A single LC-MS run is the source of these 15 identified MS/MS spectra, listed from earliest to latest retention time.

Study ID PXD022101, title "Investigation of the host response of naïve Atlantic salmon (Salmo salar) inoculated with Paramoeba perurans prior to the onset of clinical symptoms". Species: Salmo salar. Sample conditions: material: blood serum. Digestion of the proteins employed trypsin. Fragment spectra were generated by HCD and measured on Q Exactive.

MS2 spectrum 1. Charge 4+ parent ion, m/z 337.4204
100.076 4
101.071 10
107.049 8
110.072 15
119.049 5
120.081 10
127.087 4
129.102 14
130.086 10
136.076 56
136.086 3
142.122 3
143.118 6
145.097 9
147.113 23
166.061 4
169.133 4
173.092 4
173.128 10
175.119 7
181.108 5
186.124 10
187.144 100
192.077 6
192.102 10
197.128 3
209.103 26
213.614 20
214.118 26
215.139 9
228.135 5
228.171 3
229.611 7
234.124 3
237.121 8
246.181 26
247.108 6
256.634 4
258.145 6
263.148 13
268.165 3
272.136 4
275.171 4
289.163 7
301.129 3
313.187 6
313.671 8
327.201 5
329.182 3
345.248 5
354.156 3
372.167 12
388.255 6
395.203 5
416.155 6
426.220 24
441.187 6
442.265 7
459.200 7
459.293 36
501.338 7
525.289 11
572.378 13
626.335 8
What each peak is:
175.12 → y1
289.16 → y2
426.22 → y3
213.61 → y3++
525.29 → y4
263.15 → y4++
626.34 → y5
313.67 → y5++
395.20 → y6++
209.10 → b2
372.17 → b3
459.20 → b4
272.14 → y2-NH3
354.16 → b3-H2O
441.19 → b4-H2O
181.11 → a2
110.07 → imm. H
136.08 → imm. Y
Assignment: AHYSVYTVHNR 0.99
Error: -0.2 ppm
Cleavages seen: 9 of 10
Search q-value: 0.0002
Protein's organism: Salmo salar
Residues whose order the peaks leave open: A1-H2

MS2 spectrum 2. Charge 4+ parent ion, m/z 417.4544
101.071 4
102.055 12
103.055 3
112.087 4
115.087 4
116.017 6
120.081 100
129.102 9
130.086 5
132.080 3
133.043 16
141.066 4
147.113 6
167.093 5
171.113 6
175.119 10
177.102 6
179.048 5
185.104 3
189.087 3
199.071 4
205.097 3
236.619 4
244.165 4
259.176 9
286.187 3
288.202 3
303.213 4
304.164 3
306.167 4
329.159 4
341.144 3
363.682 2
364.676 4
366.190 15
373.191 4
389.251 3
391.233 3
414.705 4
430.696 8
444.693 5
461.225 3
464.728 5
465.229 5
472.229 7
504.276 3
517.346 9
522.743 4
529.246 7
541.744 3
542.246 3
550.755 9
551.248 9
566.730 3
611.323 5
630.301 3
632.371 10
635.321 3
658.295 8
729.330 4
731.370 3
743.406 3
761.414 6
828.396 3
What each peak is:
147.11 → y1
303.21 → y2
517.35 → y4
259.18 → y4++
632.37 → y5
761.41 → y6
461.23 → y7++
129.10 → y1-H2O
130.09 → y1-NH3
286.19 → y2-NH3
743.41 → y6-H2O
472.23 → b4-NH3
236.62 → b4-NH3++
529.25 → b5-NH3
658.30 → b6-NH3
329.16 → b6-H2O++
729.33 → b7-NH3
364.68 → b7-H2O++
444.69 → b8-H2O++
566.73 → b10-H2O++
101.07 → a1
177.10 → GF-CO internal
205.10 → GF internal
102.06 → imm. E
112.09 → imm. R-NH3
120.08 → imm. F
133.04 → imm. C(cam)
Assignment: QGFRGEAC[Carbamidomethyl]EDTLRK 0.90
Error: -0.5 ppm
Cleavages seen: 6 of 13
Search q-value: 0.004
Protein's organism: Salmo salar
Residues whose order the peaks leave open: Q1-A7, T11-L12

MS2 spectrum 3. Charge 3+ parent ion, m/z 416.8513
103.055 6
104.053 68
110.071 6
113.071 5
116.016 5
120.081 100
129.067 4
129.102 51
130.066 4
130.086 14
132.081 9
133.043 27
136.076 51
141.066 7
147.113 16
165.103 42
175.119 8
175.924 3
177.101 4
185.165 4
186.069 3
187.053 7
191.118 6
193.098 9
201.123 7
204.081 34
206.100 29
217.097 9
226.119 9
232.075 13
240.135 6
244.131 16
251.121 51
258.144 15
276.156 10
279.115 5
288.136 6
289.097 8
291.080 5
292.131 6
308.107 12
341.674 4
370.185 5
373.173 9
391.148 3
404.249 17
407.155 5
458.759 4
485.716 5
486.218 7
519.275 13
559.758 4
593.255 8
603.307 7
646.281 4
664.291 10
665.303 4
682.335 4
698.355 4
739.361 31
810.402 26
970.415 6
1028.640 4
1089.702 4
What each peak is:
147.11 → y1
276.16 → y2
404.25 → y3
519.28 → y4
682.34 → y5
341.67 → y5++
739.36 → y6
370.19 → y6++
810.40 → y7
970.42 → y8
485.72 → y8++
373.17 → y9+++
279.12 → b2
129.10 → y1-H2O
130.09 → y1-NH3
258.14 → y2-H2O
130.07 → y2-NH3++
665.30 → y5-NH3
251.12 → a2
129.07 → AG internal
204.08 → C[Carbamidomethyl]A-CO internal
232.08 → C[Carbamidomethyl]A internal
244.13 → DK internal
289.10 → C[Carbamidomethyl]AG internal
292.13 → AGY internal
308.11 → FC[Carbamidomethyl] internal
407.16 → AGYD internal
104.05 → imm. M
120.08 → imm. F
133.04 → imm. C(cam)
136.08 → imm. Y
Assignment: MFC[Carbamidomethyl]AGYDKEK 0.99
Error: +0.5 ppm
Cleavages seen: 9 of 9
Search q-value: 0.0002
Protein's organism: Salmo salar
Residues whose order the peaks leave open: none

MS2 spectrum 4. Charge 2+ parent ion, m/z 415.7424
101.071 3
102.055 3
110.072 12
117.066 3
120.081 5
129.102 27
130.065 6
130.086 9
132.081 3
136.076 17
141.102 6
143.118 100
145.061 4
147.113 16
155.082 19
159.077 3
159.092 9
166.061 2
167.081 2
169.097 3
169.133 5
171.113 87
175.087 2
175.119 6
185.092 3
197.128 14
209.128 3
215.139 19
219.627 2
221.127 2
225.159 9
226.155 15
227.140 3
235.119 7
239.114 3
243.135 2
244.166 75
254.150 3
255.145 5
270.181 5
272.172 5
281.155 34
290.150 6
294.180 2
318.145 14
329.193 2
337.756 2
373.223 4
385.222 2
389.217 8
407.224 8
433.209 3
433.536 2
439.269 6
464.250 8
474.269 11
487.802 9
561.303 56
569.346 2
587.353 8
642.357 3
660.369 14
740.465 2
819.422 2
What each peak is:
147.11 → y1
244.17 → y2
407.22 → y3
464.25 → y4
561.30 → y5
281.16 → y5++
660.37 → y6
171.11 → b2
270.18 → b3
129.10 → y1-H2O
130.09 → y1-NH3
226.16 → y2-H2O
227.14 → y2-NH3
389.22 → y3-H2O
143.12 → a2
155.08 → PG internal
169.13 → VP-CO internal
197.13 → VP internal
254.15 → VPG internal
318.15 → PGY internal
136.08 → imm. Y
Assignment: AVVPGYPK 0.99
Error: +0.6 ppm
Cleavages seen: 6 of 7
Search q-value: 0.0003
Protein's organism: Salmo salar
Residues whose order the peaks leave open: A1-V2

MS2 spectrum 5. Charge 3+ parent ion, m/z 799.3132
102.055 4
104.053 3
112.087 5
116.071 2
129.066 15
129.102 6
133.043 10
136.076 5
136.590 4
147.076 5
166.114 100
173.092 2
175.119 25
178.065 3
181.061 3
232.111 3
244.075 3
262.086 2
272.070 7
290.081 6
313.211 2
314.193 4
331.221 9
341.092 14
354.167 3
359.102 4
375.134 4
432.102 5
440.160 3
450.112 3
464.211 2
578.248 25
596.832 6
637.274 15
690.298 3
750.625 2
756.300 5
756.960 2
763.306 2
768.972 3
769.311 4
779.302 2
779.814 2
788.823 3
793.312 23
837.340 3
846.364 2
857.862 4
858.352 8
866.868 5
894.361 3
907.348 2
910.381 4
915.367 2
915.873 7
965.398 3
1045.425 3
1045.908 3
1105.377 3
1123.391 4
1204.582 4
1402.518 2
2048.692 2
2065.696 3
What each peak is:
175.12 → y1
331.22 → y2
166.11 → y2++
354.17 → y5++
464.21 → y7++
637.27 → y10++
866.87 → y14++
756.30 → y18+++
290.08 → b2
450.11 → b3
1123.39 → b9
313.21 → y2-H2O
314.19 → y2-NH3
690.30 → y5-NH3
910.38 → y7-NH3
857.86 → y14-H2O++
858.35 → y14-NH3++
915.87 → y15-NH3++
965.40 → y16-NH3++
1045.43 → y17-NH3++
272.07 → b2-H2O
432.10 → b3-H2O
1105.38 → b9-H2O
2048.69 → b17-NH3
102.06 → a1
262.09 → a2
793.31 → p-H2O+++
375.13 → C[Carbamidomethyl]VD internal
104.05 → imm. M
112.09 → imm. R-NH3
133.04 → imm. C(cam)
136.08 → imm. Y
Assignment: EC[Carbamidomethyl]C[Carbamidomethyl]VDGMRDNTMGYTC[Carbamidomethyl]DRR 0.90
Error: -2.3 ppm
Cleavages seen: 9 of 18
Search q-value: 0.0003
Residues whose order the peaks leave open: V4-D5, G6-D9, N10-M12, G13-Y14, T15-D17

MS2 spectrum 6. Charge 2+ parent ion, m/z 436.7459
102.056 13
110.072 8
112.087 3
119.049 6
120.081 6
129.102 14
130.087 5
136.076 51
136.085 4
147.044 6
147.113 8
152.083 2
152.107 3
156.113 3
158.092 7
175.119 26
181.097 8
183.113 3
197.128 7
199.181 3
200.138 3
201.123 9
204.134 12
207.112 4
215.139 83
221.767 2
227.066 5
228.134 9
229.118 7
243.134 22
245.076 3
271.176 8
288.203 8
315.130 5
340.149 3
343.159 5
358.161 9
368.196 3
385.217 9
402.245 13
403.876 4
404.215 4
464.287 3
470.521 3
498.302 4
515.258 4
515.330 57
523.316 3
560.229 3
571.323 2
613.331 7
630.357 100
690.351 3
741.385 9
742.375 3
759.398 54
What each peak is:
175.12 → y1
288.20 → y2
402.25 → y3
515.33 → y4
630.36 → y5
759.40 → y6
243.13 → b2
358.16 → b3
158.09 → y1-NH3
271.18 → y2-NH3
385.22 → y3-NH3
498.30 → y4-NH3
613.33 → y5-NH3
741.39 → y6-H2O
742.38 → y6-NH3
340.15 → b3-H2O
215.14 → a2
200.14 → LN-CO internal
201.12 → DL-CO internal
227.07 → ED-H2O internal
228.13 → LN internal
229.12 → DL internal
245.08 → ED internal
343.16 → DLN internal
102.06 → imm. E
112.09 → imm. R-NH3
Assignment: LEDLNLR 0.99
Error: +1.0 ppm
Cleavages seen: 6 of 6
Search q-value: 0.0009
Protein's organism: Salmo salar
Residues whose order the peaks leave open: none

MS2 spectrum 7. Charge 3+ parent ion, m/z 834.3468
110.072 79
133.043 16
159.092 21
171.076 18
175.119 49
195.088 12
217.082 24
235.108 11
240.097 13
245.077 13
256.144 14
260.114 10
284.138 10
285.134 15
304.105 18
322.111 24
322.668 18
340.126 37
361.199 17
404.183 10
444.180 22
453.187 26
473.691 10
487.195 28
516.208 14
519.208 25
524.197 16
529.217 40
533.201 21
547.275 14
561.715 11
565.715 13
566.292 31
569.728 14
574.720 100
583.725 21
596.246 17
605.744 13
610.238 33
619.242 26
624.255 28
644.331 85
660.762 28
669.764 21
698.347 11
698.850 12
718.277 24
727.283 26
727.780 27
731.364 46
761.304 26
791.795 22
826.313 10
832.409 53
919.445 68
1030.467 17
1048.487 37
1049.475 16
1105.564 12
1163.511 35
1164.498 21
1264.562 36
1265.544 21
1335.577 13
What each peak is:
175.12 → y1
361.20 → y2
547.28 → y3
644.33 → y4
322.67 → y4++
731.36 → y5
832.41 → y6
919.45 → y7
1048.49 → y8
1163.51 → y9
1264.56 → y10
340.13 → b3
487.20 → b4
624.26 → b5
761.30 → b6
453.19 → b8++
533.20 → b9++
583.73 → b10++
619.24 → b11++
669.76 → b12++
727.28 → b13++
791.80 → b14++
1030.47 → y8-H2O
322.11 → b3-H2O
444.18 → b8-H2O++
524.20 → b9-H2O++
574.72 → b10-H2O++
610.24 → b11-H2O++
660.76 → b12-H2O++
718.28 → b13-H2O++
826.31 → b15-H2O++
195.09 → HG internal
217.08 → TD internal
245.08 → DE internal
256.14 → PW-CO internal
284.14 → PW internal
285.13 → HF internal
110.07 → imm. H
133.04 → imm. C(cam)
159.09 → imm. W
727.78 → b13++ 13C
Assignment: DSHFHHGSC[Carbamidomethyl]TATDESTSPWWR 0.99
Error: -2.6 ppm
Cleavages seen: 17 of 20
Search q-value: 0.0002
Residues whose order the peaks leave open: D1-H3, G7-S8

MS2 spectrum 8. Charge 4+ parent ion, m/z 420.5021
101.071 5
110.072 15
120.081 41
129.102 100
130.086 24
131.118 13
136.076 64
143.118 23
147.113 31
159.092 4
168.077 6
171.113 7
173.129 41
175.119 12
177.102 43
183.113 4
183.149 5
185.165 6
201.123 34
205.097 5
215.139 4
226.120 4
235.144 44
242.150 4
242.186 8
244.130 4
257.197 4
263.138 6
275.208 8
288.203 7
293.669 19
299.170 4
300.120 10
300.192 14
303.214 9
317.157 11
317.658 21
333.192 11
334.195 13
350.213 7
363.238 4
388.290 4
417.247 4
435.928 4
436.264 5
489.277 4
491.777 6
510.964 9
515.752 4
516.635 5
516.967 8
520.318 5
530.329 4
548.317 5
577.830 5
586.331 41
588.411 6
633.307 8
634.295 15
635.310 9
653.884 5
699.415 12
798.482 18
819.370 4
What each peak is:
147.11 → y1
275.21 → y2
388.29 → y3
588.41 → y5
363.24 → y6++
520.32 → y9++
577.83 → y10++
242.15 → b2
299.17 → b3
129.10 → y1-H2O
130.09 → y1-NH3
257.20 → y2-H2O
101.07 → imm. Q
110.07 → imm. H
Assignment: IQGLLDKADHSLLKK 0.90
Error: +0.9 ppm
Cleavages seen: 9 of 14
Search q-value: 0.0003
Residues whose order the peaks leave open: I1-Q2, K7-D9, S11-L12
Another precursor seems to contribute: YVTVVLPGEKR, 3+, precursor 420.92. Ions: y1 175.12, b2 263.14, y2 303.21, y4 489.28, y5 586.33, y6 699.42, y7 798.48

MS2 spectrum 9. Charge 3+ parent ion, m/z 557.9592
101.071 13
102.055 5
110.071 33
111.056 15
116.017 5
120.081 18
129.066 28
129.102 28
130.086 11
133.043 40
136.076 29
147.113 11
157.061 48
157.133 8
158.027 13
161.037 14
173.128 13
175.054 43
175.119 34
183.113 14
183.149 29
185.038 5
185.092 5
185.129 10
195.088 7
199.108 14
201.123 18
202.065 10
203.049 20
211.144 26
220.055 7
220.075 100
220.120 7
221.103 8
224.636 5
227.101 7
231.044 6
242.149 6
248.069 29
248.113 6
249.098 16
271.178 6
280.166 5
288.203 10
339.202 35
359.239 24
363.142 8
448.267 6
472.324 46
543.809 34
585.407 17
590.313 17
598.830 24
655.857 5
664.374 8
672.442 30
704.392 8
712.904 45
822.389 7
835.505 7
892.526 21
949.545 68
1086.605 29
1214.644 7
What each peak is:
175.12 → y1
288.20 → y2
359.24 → y3
472.32 → y4
585.41 → y5
672.44 → y6
835.51 → y7
892.53 → y8
949.55 → y9
1086.61 → y10
543.81 → y10++
664.37 → y12++
712.90 → y13++
248.07 → b2
271.18 → y2-NH3
598.83 → y11-H2O++
655.86 → y12-NH3++
704.39 → y13-NH3++
133.04 → a1
220.08 → a2
157.13 → LA-CO internal
173.13 → SI-CO internal
183.11 → SI-H2O internal
183.15 → PL-CO internal
185.09 → SP internal
185.13 → LA internal
195.09 → HG internal
201.12 → SI internal
211.14 → PL internal
242.15 → LQ internal
339.20 → PLQ internal
101.07 → imm. Q
110.07 → imm. H
136.08 → imm. Y
Assignment: C[Carbamidomethyl]SPLQHGGYSILALR 0.99
Error: -0.3 ppm
Cleavages seen: 12 of 14
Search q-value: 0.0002
Protein's organism: Salmo salar
Residues whose order the peaks leave open: C1-S2, L4-Q5

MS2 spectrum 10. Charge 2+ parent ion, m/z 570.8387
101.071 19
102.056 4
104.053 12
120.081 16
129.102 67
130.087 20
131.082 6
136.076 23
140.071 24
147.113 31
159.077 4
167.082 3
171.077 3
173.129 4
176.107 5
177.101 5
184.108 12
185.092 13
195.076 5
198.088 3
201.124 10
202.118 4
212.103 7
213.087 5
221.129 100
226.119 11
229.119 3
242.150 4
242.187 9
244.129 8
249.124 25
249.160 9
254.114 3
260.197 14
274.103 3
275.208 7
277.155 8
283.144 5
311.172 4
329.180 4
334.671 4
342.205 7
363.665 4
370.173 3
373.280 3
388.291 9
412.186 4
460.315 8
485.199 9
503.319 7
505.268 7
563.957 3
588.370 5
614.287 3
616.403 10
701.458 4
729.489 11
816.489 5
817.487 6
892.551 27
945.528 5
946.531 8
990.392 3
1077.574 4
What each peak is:
147.11 → y1
275.21 → y2
388.29 → y3
503.32 → y4
616.40 → y5
729.49 → y6
892.55 → y7
249.12 → b2
412.19 → b3
129.10 → y1-H2O
130.09 → y1-NH3
221.13 → a2
201.12 → LD-CO internal
229.12 → LD internal
242.19 → LK internal
249.16 → YL-CO internal
277.16 → YL internal
342.21 → LLD internal
505.27 → YLLD internal
120.08 → imm. F
136.08 → imm. Y
Assignment: TFYLLDLKK 0.99
Error: +3.3 ppm
Cleavages seen: 7 of 8
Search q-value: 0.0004
Protein's organism: Salmo salar
Residues whose order the peaks leave open: T1-F2
Another precursor seems to contribute: QTSADKMEDLQSLLK, 3+, precursor 569.63. Ions: y2 260.20, y3 373.28, y4 460.32, y5 588.37, y6 701.46, y8 945.53

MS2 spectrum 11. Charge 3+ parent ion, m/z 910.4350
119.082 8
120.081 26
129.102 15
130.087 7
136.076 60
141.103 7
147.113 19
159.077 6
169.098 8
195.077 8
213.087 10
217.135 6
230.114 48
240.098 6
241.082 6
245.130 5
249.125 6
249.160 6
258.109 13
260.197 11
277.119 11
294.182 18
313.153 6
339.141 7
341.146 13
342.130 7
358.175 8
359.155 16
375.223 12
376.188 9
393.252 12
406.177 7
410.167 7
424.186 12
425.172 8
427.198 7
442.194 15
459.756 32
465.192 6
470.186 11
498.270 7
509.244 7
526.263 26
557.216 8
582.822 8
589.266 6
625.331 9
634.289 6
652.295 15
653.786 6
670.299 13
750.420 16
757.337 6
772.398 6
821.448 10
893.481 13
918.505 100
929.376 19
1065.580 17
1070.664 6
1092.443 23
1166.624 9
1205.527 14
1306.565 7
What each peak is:
147.11 → y1
294.18 → y2
393.25 → y3
750.42 → y7
821.45 → y8
918.51 → y9
459.76 → y9++
1065.58 → y10
1166.62 → y11
339.14 → b4
470.19 → b5
557.22 → b6
670.30 → b7
757.34 → b8
929.38 → b10
465.19 → b10++
1092.44 → b11
1205.53 → b12
1306.57 → b13
653.79 → b13++
129.10 → y1-H2O
130.09 → y1-NH3
652.30 → b7-H2O
141.10 → PA-CO internal
169.10 → PA internal
217.14 → FP-CO internal
230.11 → TQ internal
240.10 → QE-H2O internal
245.13 → FP internal
249.13 → TF internal
258.11 → QE internal
313.15 → PAGS internal
341.15 → TQE-H2O internal
358.18 → GSNV internal
359.16 → TQE internal
427.20 → PAGSN internal
526.26 → PAGSNV internal
120.08 → imm. F
136.08 → imm. Y
Assignment: GGSHMSLSGDYITQETFPAGSNVVFK 0.99
Error: +1.1 ppm
Cleavages seen: 17 of 25
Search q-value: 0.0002
Protein's organism: Salmo salar
Residues whose order the peaks leave open: G1-H4, G9-D10, Q14-E15, G20-V23

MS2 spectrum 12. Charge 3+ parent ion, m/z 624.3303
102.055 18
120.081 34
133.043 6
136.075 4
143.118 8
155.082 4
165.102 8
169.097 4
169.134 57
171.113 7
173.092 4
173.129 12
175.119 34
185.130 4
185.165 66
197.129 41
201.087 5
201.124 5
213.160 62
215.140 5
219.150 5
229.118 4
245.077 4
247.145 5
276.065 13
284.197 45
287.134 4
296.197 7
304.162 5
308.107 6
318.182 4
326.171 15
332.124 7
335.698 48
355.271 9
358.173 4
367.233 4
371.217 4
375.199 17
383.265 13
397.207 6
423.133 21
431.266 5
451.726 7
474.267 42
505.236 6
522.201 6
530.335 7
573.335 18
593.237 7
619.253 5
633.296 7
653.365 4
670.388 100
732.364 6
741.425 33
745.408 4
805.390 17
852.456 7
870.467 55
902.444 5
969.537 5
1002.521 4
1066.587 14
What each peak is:
175.12 → y1
304.16 → y2
375.20 → y3
474.27 → y4
573.34 → y5
670.39 → y6
335.70 → y6++
741.43 → y7
371.22 → y7++
870.47 → y8
969.54 → y9
1066.59 → y10
213.16 → b2
284.20 → b3
383.27 → b4
530.34 → b5
805.39 → b7
902.44 → b8
287.13 → y2-NH3
358.17 → y3-NH3
653.37 → y6-NH3
852.46 → y8-H2O
185.17 → a2
355.27 → a4
143.12 → AV-CO internal
169.10 → AP internal
169.13 → PV-CO internal
171.11 → AV internal
173.09 → EA-CO internal
185.13 → LA internal
197.13 → PV internal
201.09 → EA internal
201.12 → VE-CO internal
219.15 → VF-CO internal
229.12 → VE internal
247.15 → VF internal
276.07 → C[Carbamidomethyl]D internal
296.20 → PVV internal
308.11 → FC[Carbamidomethyl] internal
318.18 → AVF internal
326.17 → PVE internal
367.23 → APVV internal
397.21 → PVEA internal
423.13 → FC[Carbamidomethyl]D internal
431.27 → LAVF internal
522.20 → VFC[Carbamidomethyl]D internal
102.06 → imm. E
120.08 → imm. F
133.04 → imm. C(cam)
Assignment: VLAVFC[Carbamidomethyl]DPVEAPVVAER 0.99
Error: +1.7 ppm
Cleavages seen: 14 of 16
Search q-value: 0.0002
Protein's organism: Salmo salar
Residues whose order the peaks leave open: V1-L2, C6-D7

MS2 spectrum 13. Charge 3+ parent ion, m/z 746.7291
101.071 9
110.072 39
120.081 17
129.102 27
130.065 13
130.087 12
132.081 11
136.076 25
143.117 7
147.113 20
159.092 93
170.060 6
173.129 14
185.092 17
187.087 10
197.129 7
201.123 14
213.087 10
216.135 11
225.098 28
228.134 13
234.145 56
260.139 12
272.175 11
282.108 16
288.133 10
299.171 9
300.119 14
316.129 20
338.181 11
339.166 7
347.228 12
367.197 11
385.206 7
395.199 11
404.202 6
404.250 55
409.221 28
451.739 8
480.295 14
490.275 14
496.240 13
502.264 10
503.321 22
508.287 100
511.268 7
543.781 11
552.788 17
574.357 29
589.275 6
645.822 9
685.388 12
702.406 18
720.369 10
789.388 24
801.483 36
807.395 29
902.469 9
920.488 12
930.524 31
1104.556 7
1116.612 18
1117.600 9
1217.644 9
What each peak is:
147.11 → y1
234.15 → y2
347.23 → y3
404.25 → y4
503.32 → y5
574.36 → y6
702.41 → y7
801.48 → y8
930.52 → y9
1116.61 → y10
1217.64 → y11
225.10 → b2
338.18 → b3
409.22 → b4
508.29 → b5
720.37 → b7
807.40 → b8
404.20 → b8++
920.49 → b9
511.27 → b10++
129.10 → y1-H2O
130.09 → y1-NH3
216.14 → y2-H2O
685.39 → y7-NH3
490.28 → b5-H2O
789.39 → b8-H2O
395.20 → b8-H2O++
902.47 → b9-H2O
451.74 → b9-H2O++
502.26 → b10-H2O++
1104.56 → b11-H2O
552.79 → b11-H2O++
645.82 → b12-H2O++
480.30 → a5
173.13 → SI-CO internal
185.09 → PD-CO internal
197.13 → VP internal
201.12 → SI internal
213.09 → PD internal
228.13 → VQ internal
260.14 → TW-CO internal
282.11 → PDS-H2O internal
288.13 → TW internal
299.17 → VQA internal
300.12 → PDS internal
316.13 → WE internal
101.07 → imm. Q
110.07 → imm. H
159.09 → imm. W
Assignment: HSIAVPDSITTWEVQAVGISK 0.99
Error: -1.7 ppm
Cleavages seen: 18 of 20
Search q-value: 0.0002
Protein's organism: Salmo salar
Residues whose order the peaks leave open: H1-S2, P6-D7

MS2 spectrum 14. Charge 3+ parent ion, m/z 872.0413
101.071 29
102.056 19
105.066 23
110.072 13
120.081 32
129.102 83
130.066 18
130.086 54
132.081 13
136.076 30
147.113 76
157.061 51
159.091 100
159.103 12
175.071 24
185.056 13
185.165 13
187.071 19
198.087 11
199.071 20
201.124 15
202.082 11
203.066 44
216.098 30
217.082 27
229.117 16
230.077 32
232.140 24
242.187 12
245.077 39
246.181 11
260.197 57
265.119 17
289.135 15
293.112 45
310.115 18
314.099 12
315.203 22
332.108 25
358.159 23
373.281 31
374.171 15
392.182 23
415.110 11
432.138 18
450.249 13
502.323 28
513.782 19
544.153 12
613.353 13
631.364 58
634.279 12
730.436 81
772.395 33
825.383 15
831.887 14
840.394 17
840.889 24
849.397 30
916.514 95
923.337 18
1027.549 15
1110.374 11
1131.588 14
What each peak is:
147.11 → y1
260.20 → y2
373.28 → y3
502.32 → y4
631.36 → y5
730.44 → y6
916.51 → y7
203.07 → b2
432.14 → b4
129.10 → y1-H2O
130.09 → y1-NH3
242.19 → y2-H2O
613.35 → y5-H2O
450.25 → y7-NH3++
1027.55 → y8-NH3
513.78 → y8-H2O++
185.06 → b2-H2O
415.11 → b4-NH3
544.15 → b5-NH3
175.07 → a2
198.09 → SQ-H2O internal
199.07 → ES-H2O internal
201.12 → VE-CO internal
202.08 → DN-CO internal
216.10 → SQ internal
217.08 → ES internal
229.12 → VE internal
230.08 → DN internal
245.08 → DE internal
289.14 → C[Carbamidomethyl]K internal
314.10 → DES-H2O internal
332.11 → DES internal
358.16 → VEE internal
101.07 → imm. Q
102.06 → imm. E
159.09 → imm. W
Assignment: SDNDESC[Carbamidomethyl]KSSEDESQWVEELLK 0.90
Error: -0.1 ppm
Cleavages seen: 9 of 21
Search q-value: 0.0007
Residues whose order the peaks leave open: S1-D2, N3-D4, E5-Q15

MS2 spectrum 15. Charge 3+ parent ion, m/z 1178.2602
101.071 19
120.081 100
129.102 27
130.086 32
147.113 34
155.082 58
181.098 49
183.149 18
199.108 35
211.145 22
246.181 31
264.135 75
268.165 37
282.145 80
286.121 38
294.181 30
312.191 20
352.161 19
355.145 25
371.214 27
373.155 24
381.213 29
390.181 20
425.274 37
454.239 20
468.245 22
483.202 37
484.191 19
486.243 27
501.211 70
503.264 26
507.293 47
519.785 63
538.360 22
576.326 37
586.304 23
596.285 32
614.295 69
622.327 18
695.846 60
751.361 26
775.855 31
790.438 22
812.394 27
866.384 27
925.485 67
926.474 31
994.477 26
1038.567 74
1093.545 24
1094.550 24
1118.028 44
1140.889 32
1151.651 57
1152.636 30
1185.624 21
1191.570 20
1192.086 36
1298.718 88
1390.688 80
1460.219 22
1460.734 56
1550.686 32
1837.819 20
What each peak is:
147.11 → y1
246.18 → y2
507.29 → y4
622.33 → y5
751.36 → y6
866.38 → y7
994.48 → y8
1093.55 → y9
1390.69 → y12
695.85 → y12++
775.86 → y13++
1118.03 → y20++
1191.57 → y21++
1460.22 → y26++
211.15 → b2
268.17 → b3
486.24 → b5
614.30 → b6
812.39 → b8
925.49 → b9
1038.57 → b10
1151.65 → b11
1298.72 → b12
129.10 → y1-H2O
130.09 → y1-NH3
596.29 → b6-H2O
183.15 → a2
586.30 → a6
155.08 → PG internal
181.10 → PT-H2O internal
199.11 → PT internal
286.12 → PGM internal
294.18 → PTI-H2O internal
312.19 → PTI internal
373.16 → PGMS internal
425.27 → PTIL internal
501.21 → PGMSQ internal
538.36 → PTILL internal
101.07 → imm. Q
120.08 → imm. F
1094.55 → y9 13C
Assignment: IPGMSQPTILLFPTTVSAQC[Carbamidomethyl]PAEVKDEDNFVK 0.95
Error: -1.2 ppm
Cleavages seen: 19 of 31
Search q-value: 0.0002
Protein's organism: Salmo salar
Residues whose order the peaks leave open: I1-P2, M4-S5, P7-T8, P13-Q19, P21-E23, N29-F30